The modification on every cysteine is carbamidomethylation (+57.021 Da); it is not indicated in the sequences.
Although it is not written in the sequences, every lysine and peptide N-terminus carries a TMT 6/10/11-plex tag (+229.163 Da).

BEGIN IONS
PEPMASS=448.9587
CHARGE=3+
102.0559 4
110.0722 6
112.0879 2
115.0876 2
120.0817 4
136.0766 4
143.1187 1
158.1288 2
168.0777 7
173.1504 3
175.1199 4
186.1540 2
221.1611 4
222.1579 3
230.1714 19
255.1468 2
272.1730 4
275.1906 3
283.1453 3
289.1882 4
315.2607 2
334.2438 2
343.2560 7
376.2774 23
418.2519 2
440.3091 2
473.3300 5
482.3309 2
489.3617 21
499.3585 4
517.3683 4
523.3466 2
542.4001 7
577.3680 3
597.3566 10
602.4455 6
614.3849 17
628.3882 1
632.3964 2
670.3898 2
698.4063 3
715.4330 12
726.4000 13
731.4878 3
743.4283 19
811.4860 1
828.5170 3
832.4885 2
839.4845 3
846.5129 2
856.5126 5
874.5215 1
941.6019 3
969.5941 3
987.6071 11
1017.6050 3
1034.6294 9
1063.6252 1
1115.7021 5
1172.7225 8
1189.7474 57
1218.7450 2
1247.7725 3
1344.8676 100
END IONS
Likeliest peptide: LRDEILK (99%)
Modifications: only the fixed ones
Molecular formula: C55[13C]8H111N13[15N]2O16
Calculated monoisotopic mass: 1343.8542 Da
Precursor mass error: +0.0 ppm
Share of listed intensity explained: 59%
Backbone bonds with an ion: 6 of 6
Peptide ends: one end was not made by the enzyme
Residues the ladder does not order: none
Matched peaks: y1 +K at 376.2774 | y2 +L at 489.3617 | y3 +I at 602.4455 | y4 +E at 731.4878 | y5 +D at 846.5129 | b1 +L at 343.2560 | b2 +R at 499.3585 | b3 +D at 614.3849 | b4 +E at 743.4283 | b5 +I at 856.5126 | b6 +L at 969.5941 | b2-NH3 at 482.3309 | b3-NH3 at 597.3566 | b4-NH3 at 726.4000 | b5-NH3 at 839.4845 | a1 at 315.2607 | a4 at 715.4330 | a5 at 828.5170 | a6 at 941.6019 | p at 1344.8676 | E immonium at 102.0559 | R-NH3 immonium at 112.0879 | whole tag at 230.1714

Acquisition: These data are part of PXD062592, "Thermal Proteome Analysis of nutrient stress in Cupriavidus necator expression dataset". The sample was taken from Cupriavidus necator H16. Proteolysis: trypsin. Measured on Q Exactive. These are deconvoluted peaks, so an ion of higher charge, the precursor included, can appear at its 1+ m/z.